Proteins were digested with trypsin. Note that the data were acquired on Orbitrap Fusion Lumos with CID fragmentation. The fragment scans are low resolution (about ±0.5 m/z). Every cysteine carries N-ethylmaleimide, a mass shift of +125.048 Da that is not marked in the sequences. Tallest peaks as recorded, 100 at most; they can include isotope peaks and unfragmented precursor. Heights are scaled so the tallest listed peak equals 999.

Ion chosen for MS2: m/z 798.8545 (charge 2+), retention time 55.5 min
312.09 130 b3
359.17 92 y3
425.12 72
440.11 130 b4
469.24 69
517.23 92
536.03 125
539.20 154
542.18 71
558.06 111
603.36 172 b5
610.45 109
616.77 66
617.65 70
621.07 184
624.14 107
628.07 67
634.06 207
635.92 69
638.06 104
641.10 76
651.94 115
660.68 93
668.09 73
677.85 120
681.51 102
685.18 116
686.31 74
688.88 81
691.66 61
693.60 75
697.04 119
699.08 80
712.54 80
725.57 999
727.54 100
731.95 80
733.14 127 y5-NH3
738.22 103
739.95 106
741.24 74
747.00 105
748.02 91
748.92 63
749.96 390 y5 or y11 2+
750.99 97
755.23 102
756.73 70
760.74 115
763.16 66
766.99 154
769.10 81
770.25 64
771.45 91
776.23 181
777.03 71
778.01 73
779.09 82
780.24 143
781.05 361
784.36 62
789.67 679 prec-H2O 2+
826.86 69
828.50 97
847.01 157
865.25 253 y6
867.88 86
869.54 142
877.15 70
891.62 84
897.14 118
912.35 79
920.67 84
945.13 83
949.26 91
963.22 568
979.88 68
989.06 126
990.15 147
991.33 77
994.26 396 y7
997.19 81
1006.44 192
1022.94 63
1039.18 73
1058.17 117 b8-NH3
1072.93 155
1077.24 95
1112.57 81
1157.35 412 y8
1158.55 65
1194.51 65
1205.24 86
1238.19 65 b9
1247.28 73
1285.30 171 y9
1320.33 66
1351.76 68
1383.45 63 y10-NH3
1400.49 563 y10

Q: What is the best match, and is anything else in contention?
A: PVDQYEDCYLAR
Confidence: near certain, 99%
Could also be: none close

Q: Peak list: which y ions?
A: y3, y6, y7, y8, y9 and y10.

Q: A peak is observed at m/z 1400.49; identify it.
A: The peak at m/z 1400.49 is the ion y10, which here means the last 10 residues (DQYEDCYLAR), charge 1+.

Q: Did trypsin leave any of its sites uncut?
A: The peptide contains none.

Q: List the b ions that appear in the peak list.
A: b3, b4, b5 and b9.